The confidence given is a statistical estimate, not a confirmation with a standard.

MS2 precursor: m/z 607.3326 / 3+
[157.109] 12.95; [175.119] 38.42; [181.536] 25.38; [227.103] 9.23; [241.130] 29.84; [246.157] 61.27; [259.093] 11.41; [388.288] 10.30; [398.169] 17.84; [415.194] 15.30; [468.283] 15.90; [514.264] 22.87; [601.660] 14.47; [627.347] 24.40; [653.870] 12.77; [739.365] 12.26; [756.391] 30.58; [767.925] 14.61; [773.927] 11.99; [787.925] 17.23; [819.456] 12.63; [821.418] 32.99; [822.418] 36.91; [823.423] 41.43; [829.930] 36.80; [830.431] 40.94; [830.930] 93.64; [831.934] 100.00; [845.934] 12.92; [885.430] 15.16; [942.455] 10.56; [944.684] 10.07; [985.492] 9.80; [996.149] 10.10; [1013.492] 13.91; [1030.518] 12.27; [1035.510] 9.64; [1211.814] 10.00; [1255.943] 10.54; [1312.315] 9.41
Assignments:
m/z 246.157: y2
m/z 175.119: y1
m/z 756.391: b6
m/z 627.347: b5
m/z 514.264: b4
m/z 398.169: b3-NH3
m/z 787.925: b11 2+
m/z 468.283: y6 2+
m/z 415.194: b3
m/z 885.430: b7
m/z 767.925: y11 2+
m/z 601.660: parent-NH3 3+
m/z 1013.492: b9
m/z 157.109: y1-H2O
m/z 653.870: y9 2+
m/z 739.365: b6-NH3
m/z 942.455: b8
m/z 985.492: a9
Proposed peptide: REEVLEEGAK(tmtpro)EAR
Certainty: near certain, 99%
Mods: a TMTpro tag on K10; Elemental formula: C70[13C]7H131N21[15N]2O27; Precursor mass error: -0.0 ppm; Matched intensity: 38%; Backbone bonds with an ion: 10 of 12; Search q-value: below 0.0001; Protein: Microtubule-associated protein 1A (Map1a, Q9QYR6); Protein positions: 337-349

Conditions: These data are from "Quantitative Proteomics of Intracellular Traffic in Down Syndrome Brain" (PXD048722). The sample under study is from Mus musculus. Sample conditions: strain: Ts65Dn x B6C3F1 offspring; material: cerebral cortex synaptic fraction; extract: Triton-insoluble synaptic fraction. Digestion enzyme: trypsin. Instrument = Orbitrap Fusion.